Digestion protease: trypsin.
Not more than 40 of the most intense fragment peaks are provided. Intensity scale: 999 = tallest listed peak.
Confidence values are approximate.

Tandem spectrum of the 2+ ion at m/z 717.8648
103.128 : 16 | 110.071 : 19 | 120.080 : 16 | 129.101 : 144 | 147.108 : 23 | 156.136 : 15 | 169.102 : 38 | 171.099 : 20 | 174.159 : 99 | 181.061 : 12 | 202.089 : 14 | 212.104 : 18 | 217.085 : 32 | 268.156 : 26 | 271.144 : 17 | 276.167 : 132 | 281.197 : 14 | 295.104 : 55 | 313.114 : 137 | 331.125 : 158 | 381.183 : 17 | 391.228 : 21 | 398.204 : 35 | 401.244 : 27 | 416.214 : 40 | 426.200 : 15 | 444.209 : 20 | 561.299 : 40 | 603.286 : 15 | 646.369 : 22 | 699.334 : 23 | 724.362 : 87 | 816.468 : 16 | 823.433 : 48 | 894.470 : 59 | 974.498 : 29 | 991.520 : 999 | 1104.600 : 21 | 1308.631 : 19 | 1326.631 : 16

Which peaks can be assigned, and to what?
276.167 is y2 +TR, 561.299 is y5 +GID, 724.362 is y6 +Y, 823.433 is y7 +V, 894.470 is y8 +A, 991.520 is y9 +P, 1104.600 is y10 +I, 217.085 is b2 +ES, 331.125 is b3 +N, 444.209 is b4 +I, 974.498 is y9-NH3, 313.114 is b3-H2O, 426.200 is b4-H2O, 416.214 is a4

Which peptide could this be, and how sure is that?
ESNIPAVYGIDTR
Confidence in the match: very strong, 99%

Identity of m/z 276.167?
Ion: y2. m/z: 276.167. Corresponds to the last 2 residues (TR), charge 1+.

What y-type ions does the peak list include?
y2, y5, y6, y7, y8, y9 and y10.

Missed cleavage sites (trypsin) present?
No site was missed.

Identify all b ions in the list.
b2, b3 and b4.